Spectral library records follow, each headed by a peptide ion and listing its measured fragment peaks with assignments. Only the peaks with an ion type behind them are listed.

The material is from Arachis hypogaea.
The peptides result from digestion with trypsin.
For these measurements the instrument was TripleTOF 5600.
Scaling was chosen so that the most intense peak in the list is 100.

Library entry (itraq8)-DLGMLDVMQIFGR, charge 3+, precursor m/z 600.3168
104.054 = 29 imm. M; 158.094 = 22 y1-NH3+
215.116 = 20 y2-NH3+; 379.204 = 35 y3+
420.243 = 86 b1+; 492.295 = 41 y4+
533.334 = 30 b2+; 590.340 = 100 b3+
603.317 = 20 y5-NH3+; 620.358 = 27 y5+
751.391 = 53 y6+; 834.465 = 25 b5+
949.481 = 27 b6+; 965.479 = 33 y8+
Match probability: 0.99

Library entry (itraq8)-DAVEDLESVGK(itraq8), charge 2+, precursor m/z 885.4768
420.235 = 19 b1+; 451.317 = 4 y1+
491.273 = 6 b2+; 508.336 = 7 y2+
694.431 = 4 y4+; 719.397 = 4 b4+
823.497 = 3 y5+; 834.419 = 9 b5+
1051.574 = 4 y7+; 1076.526 = 4 b7+
1163.604 = 3 y8-NH3+; 1180.648 = 4 y8+
1244.616 = 4 b9-H2O+; 1279.718 = 4 y9+
1769.966 = 100 prec+
Match probability: 0.99

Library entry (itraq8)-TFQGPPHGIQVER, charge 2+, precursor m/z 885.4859
175.121 = 4 y1+; 531.285 = 2 y4+
653.402 = 2 a3+; 681.381 = 8 b3+
701.391 = 3 y6+; 738.412 = 5 b4+
876.470 = 2 prec-H2O++; 935.505 = 2 y8+
1032.553 = 5 y9+; 1072.547 = 2 y10-NH3+
1089.582 = 2 y10+; 1199.610 = 3 y11-H2O+
1217.625 = 3 y11+; 1364.707 = 2 y12+
1769.955 = 100 prec+
Match probability: 0.99